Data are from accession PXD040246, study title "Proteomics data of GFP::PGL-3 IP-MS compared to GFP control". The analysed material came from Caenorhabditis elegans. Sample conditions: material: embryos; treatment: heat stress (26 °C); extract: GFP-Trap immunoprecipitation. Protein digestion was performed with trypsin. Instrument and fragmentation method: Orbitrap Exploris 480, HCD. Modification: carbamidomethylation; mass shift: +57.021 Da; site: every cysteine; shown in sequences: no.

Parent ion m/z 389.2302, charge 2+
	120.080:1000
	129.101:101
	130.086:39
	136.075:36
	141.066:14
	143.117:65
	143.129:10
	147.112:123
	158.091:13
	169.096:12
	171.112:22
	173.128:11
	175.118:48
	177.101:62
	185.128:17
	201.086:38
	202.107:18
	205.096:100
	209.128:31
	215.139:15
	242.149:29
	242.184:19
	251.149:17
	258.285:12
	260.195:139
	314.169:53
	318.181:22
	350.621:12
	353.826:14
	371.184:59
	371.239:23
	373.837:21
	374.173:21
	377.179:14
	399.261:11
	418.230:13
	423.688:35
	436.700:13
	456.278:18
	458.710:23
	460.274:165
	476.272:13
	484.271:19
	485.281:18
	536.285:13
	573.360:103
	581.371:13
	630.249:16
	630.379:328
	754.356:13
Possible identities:
#1 FGIAELK	98%
Molecular formula: C37H60N8O10 | Monoisotopic mass: 776.4432 Da | Mass error: +3.3 ppm | Intensity explained: 80% | Backbone bonds with an ion: 5 of 6 | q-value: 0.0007 | Source protein: Peroxisomal Membrane Protein related (pmp-2, Q18598) | Protein positions: 148-154 | Taxon: Caenorhabditis elegans | Neutral mass: 776.446 Da
Peaks accounted for:
ion	m/z
y_1	147.112
y_2	260.195
y_4	460.274
y_5	573.360
y_6	630.379
b_2	205.096
b_3	318.181
y_1-H2O	129.101
y_1-NH3	130.086
y_2-H2O	242.184
a_2	177.101
internal-GI-CO	143.117
internal-GI	171.112
internal-IA	185.128
internal-AE	201.086
internal-GIA	242.149
internal-IAE	314.169
immonium F	120.080